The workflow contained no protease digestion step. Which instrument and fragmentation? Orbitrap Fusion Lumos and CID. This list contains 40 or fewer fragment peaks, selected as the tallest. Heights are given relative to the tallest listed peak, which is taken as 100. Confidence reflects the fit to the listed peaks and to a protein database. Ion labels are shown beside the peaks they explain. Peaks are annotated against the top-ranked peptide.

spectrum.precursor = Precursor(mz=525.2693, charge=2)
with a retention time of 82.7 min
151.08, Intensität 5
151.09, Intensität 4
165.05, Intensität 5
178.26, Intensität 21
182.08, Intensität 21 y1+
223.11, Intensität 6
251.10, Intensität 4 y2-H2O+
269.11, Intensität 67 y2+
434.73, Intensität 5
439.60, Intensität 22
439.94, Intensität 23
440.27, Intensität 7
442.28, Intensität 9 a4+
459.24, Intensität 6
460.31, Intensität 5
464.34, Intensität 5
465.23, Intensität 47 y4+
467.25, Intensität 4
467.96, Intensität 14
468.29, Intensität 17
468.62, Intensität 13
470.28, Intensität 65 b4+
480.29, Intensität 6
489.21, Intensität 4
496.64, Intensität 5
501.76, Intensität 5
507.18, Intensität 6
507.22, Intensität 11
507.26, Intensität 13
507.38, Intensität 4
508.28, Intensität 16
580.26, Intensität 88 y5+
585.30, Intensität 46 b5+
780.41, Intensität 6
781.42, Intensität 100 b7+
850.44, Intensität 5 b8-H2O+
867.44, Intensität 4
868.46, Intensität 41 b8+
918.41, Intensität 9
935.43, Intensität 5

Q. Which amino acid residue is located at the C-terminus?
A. Tyrosine, written Y.

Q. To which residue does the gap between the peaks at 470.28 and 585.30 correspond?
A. Between the peaks lies a gap of 115.02, matching aspartate (D), for which the residue mass is 115.03.

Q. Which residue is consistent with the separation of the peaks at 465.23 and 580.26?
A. The spacing of 115.03 matches aspartate (D), whose residue mass is 115.03.

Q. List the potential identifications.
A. LWGIDPVSY
Certainty: very strong, 99%